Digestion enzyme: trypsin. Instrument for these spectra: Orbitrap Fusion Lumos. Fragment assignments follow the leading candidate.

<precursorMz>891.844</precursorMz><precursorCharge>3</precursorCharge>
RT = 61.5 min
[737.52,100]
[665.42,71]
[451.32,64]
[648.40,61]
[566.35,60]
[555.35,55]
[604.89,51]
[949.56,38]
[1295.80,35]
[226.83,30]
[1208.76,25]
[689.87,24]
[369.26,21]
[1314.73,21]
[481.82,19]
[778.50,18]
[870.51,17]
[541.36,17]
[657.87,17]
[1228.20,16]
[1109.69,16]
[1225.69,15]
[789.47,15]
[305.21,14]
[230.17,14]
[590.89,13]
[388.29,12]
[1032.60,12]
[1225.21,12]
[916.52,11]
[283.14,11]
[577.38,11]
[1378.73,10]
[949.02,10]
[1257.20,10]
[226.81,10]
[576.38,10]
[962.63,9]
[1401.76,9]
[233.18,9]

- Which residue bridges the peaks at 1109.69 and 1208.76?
  Gap of 99.07 observed, consistent with residue mass 99.07 for valine (V).

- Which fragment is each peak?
  - y1, 451.32
- y2, 566.35
- y3, 665.42
- y4, 778.50
- y6, 949.56
- y10, 1378.73
- y10^2, 689.87
- b1, 737.52
- b1^2, 369.26
- b3, 962.63
- b3^2, 481.82
- b4, 1109.69
- b4^2, 555.35
- b5, 1208.76
- b5^2, 604.89
- b6, 1295.80
- b6^2, 648.40
- b9^2, 789.47
- y7-CH4SO, 1032.60
- y10-CH4SO, 1314.73
- y10-CH4SO^2, 657.87
- y11-CH4SO, 1401.76
- prec-CH4SO^3, 870.51
- internal PGQ, 283.14
- cleaved tag, 305.21

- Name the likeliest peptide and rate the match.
  (+304.21)-K(+304.21)PQFVSPGQM(+15.99)GNIVDK(+304.21)
Probability correct: 99%
Lower-ranked matches: nothing close

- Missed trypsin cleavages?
  None.

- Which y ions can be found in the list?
  y1, y2, y3, y4, y6 and y10.

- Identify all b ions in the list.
  b1, b3, b4, b5, b6 and b9.

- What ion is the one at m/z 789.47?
  m/z 789.47: b9^2, the first 9 residues (KPQFVSPGQ), charge 2+.